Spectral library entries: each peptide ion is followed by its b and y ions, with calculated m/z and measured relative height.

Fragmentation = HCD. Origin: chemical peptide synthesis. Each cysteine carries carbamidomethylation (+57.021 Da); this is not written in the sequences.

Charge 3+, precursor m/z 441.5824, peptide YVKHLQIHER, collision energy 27
175.119 = 10 "y1"
221.114 = 7 "y3++"
263.139 = 11 "b2"
264.650 = 1 "b4++"
277.656 = 3 "y4++"
304.162 = 7 "y2"
321.192 = 2 "b5++"
341.685 = 2 "y5++"
385.221 = 7 "b6++"
391.234 = 2 "b3"
398.227 = 12 "y6++"
441.220 = 44 "y3"
466.757 = 86 "y7++"
510.293 = 13 "b8++"
528.293 = 5 "b4"
530.804 = 100 "y8++"
554.305 = 27 "y4"
574.814 = 2 "b9++"
580.338 = 36 "y9++"
641.377 = 3 "b5"
682.363 = 20 "y5"
769.436 = 4 "b6"
795.447 = 20 "y6"
882.520 = 1 "b7"
932.506 = 6 "y7"

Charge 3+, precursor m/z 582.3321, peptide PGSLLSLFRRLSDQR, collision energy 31
155.081 = 2 "b2"
175.119 = 5 "y1"
242.114 = 2 "b3"
303.178 = 62 "y2"
355.198 = 1 "b4"
564.338 = 2 "b10++"
639.357 = 2 "y10++"
695.899 = 2 "y11++"
721.909 = 100 "b13++"
752.441 = 2 "y12++"
785.939 = 1 "b14++"
795.957 = 3 "y13++"
815.466 = 1 "b8"
824.468 = 4 "y14++"

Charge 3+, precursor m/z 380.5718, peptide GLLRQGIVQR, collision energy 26
171.113 = 4 "b2"
175.119 = 5 "y1"
201.627 = 2 "y3++"
303.178 = 8 "y2"
402.246 = 25 "y3"
428.759 = 11 "y7++"
440.298 = 2 "b4"
485.301 = 100 "y8++"
515.330 = 2 "y4"
568.357 = 2 "b5"
572.352 = 4 "y5"
625.378 = 9 "b6"
700.410 = 2 "y6"
738.462 = 2 "b7"

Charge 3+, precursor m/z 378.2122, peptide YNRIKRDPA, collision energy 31
187.108 = 42 "y2"
217.611 = 2 "b3++"
278.114 = 1 "b2"
302.135 = 1 "y3"
350.211 = 1 "y6++"
416.251 = 6 "b6++"
428.262 = 10 "y7++"
434.215 = 5 "b3"
458.236 = 7 "y4"
473.764 = 60 "b7++"
485.283 = 100 "y8++"
522.291 = 2 "b8++"
547.299 = 1 "b4"
586.331 = 7 "y5"
675.394 = 1 "b5"
699.415 = 3 "y6"

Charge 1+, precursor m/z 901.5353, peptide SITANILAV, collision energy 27
201.123 = 3 "b2"
302.171 = 8 "b3"
302.207 = 3 "y3"
373.208 = 7 "b4"
415.292 = 1 "y4"
487.251 = 41 "b5"
529.334 = 3 "y5"
600.335 = 100 "b6"
701.419 = 3 "y7"
713.419 = 31 "b7"
784.456 = 22 "b8"

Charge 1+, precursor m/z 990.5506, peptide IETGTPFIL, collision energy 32
243.134 = 17 "b2"
245.186 = 30 "y2"
344.182 = 7 "b3"
392.254 = 10 "y3"
401.203 = 6 "b4"
489.307 = 100 "y4"
502.251 = 13 "b5"
746.372 = 13 "b7"
859.456 = 6 "b8"

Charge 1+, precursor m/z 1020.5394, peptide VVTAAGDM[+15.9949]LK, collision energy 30
147.113 = 15 "y1"
199.144 = 23 "b2"
260.197 = 14 "y2"
300.192 = 23 "b3"
371.229 = 21 "b4"
407.232 = 91 "y3"
442.266 = 39 "b5"
499.287 = 10 "b6"
522.259 = 34 "y4"
579.281 = 100 "y5"
614.314 = 68 "b7"
650.318 = 83 "y6"
721.355 = 49 "y7"
761.350 = 27 "b8"
822.403 = 72 "y8"
874.434 = 13 "b9"
921.471 = 16 "y9"

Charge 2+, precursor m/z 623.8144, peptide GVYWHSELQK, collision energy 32
147.113 = 39 "y1"
157.097 = 18 "b2"
275.171 = 10 "y2"
320.160 = 28 "b3"
322.153 = 16 "b5++"
371.198 = 27 "y6++"
388.255 = 15 "y3"
464.238 = 31 "y7++"
506.240 = 8 "b4"
517.298 = 8 "y4"
545.769 = 56 "y8++"
604.330 = 67 "y5"
643.299 = 15 "b5"
730.331 = 5 "b6"
741.389 = 100 "y6"
859.373 = 18 "b7"
927.468 = 49 "y7"
972.457 = 17 "b8"
1090.532 = 30 "y8"
1100.516 = 8 "b9"